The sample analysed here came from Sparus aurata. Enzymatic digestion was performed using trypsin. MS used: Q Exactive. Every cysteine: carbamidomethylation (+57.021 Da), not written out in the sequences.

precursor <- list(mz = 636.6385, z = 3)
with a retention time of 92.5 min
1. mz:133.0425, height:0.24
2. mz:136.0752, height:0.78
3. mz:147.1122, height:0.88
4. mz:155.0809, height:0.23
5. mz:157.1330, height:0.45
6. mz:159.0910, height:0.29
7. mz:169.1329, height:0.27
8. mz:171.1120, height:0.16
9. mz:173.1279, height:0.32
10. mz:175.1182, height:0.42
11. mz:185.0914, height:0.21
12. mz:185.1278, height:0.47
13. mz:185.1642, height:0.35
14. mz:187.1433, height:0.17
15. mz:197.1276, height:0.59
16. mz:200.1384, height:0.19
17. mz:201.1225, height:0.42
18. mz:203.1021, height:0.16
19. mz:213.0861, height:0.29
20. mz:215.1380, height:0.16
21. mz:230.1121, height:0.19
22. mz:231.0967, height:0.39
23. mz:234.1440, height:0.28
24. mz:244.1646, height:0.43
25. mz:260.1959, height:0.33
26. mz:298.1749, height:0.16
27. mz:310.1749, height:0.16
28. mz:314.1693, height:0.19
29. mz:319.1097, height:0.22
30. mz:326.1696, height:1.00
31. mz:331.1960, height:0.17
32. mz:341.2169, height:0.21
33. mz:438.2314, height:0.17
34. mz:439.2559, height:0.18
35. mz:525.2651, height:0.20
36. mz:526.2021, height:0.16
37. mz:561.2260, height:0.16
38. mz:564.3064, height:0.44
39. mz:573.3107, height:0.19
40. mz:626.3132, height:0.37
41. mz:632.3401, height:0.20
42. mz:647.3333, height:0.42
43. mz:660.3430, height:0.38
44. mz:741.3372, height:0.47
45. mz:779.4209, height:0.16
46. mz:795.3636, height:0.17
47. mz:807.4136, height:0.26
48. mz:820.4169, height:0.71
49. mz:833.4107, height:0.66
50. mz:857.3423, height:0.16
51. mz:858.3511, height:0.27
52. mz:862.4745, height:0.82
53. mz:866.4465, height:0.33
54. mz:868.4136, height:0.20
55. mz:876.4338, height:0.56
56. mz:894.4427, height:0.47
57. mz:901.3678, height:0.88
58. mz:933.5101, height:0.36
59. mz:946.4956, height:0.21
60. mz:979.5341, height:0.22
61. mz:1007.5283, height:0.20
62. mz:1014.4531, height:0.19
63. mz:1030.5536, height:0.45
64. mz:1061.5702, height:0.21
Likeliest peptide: VRGPYSFSICDTSGFSK (99%)
Formula: C84H126N22O27S
Cleavages seen: 11 of 16
Protein match: E1 ubiquitin-activating enzyme (uba7, A0A671XK77)
Residues: 223-239
Observed mass: 1906.894 Da
Fragment ions:
1. mz:133.0425, height:0.24, annotation:immonium C(cam)
2. mz:136.0752, height:0.78, annotation:immonium Y
3. mz:147.1122, height:0.88, annotation:y1+
4. mz:155.0809, height:0.23, annotation:?
5. mz:157.1330, height:0.45, annotation:?
6. mz:159.0910, height:0.29, annotation:?
7. mz:169.1329, height:0.27, annotation:?
8. mz:171.1120, height:0.16, annotation:?
9. mz:173.1279, height:0.32, annotation:?
10. mz:175.1182, height:0.42, annotation:?
11. mz:185.0914, height:0.21, annotation:?
12. mz:185.1278, height:0.47, annotation:?
13. mz:185.1642, height:0.35, annotation:?
14. mz:187.1433, height:0.17, annotation:?
15. mz:197.1276, height:0.59, annotation:?
16. mz:200.1384, height:0.19, annotation:?
17. mz:201.1225, height:0.42, annotation:?
18. mz:203.1021, height:0.16, annotation:?
19. mz:213.0861, height:0.29, annotation:?
20. mz:215.1380, height:0.16, annotation:?
21. mz:230.1121, height:0.19, annotation:?
22. mz:231.0967, height:0.39, annotation:?
23. mz:234.1440, height:0.28, annotation:y2+
24. mz:244.1646, height:0.43, annotation:?
25. mz:260.1959, height:0.33, annotation:?
26. mz:298.1749, height:0.16, annotation:?
27. mz:310.1749, height:0.16, annotation:?
28. mz:314.1693, height:0.19, annotation:?
29. mz:319.1097, height:0.22, annotation:?
30. mz:326.1696, height:1.00, annotation:?
31. mz:331.1960, height:0.17, annotation:?
32. mz:341.2169, height:0.21, annotation:?
33. mz:438.2314, height:0.17, annotation:y4+
34. mz:439.2559, height:0.18, annotation:?
35. mz:525.2651, height:0.20, annotation:y5+
36. mz:526.2021, height:0.16, annotation:?
37. mz:561.2260, height:0.16, annotation:?
38. mz:564.3064, height:0.44, annotation:?
39. mz:573.3107, height:0.19, annotation:b5+
40. mz:626.3132, height:0.37, annotation:y6+
41. mz:632.3401, height:0.20, annotation:?
42. mz:647.3333, height:0.42, annotation:?
43. mz:660.3430, height:0.38, annotation:b6+
44. mz:741.3372, height:0.47, annotation:y7+
45. mz:779.4209, height:0.16, annotation:a7+
46. mz:795.3636, height:0.17, annotation:?
47. mz:807.4136, height:0.26, annotation:b7+
48. mz:820.4169, height:0.71, annotation:?
49. mz:833.4107, height:0.66, annotation:?
50. mz:857.3423, height:0.16, annotation:?
51. mz:858.3511, height:0.27, annotation:?
52. mz:862.4745, height:0.82, annotation:?
53. mz:866.4465, height:0.33, annotation:a8+
54. mz:868.4136, height:0.20, annotation:?
55. mz:876.4338, height:0.56, annotation:b8-H2O+
56. mz:894.4427, height:0.47, annotation:b8+
57. mz:901.3678, height:0.88, annotation:y8+
58. mz:933.5101, height:0.36, annotation:?
59. mz:946.4956, height:0.21, annotation:?
60. mz:979.5341, height:0.22, annotation:a9+
61. mz:1007.5283, height:0.20, annotation:b9+
62. mz:1014.4531, height:0.19, annotation:y9+
63. mz:1030.5536, height:0.45, annotation:?
64. mz:1061.5702, height:0.21, annotation:?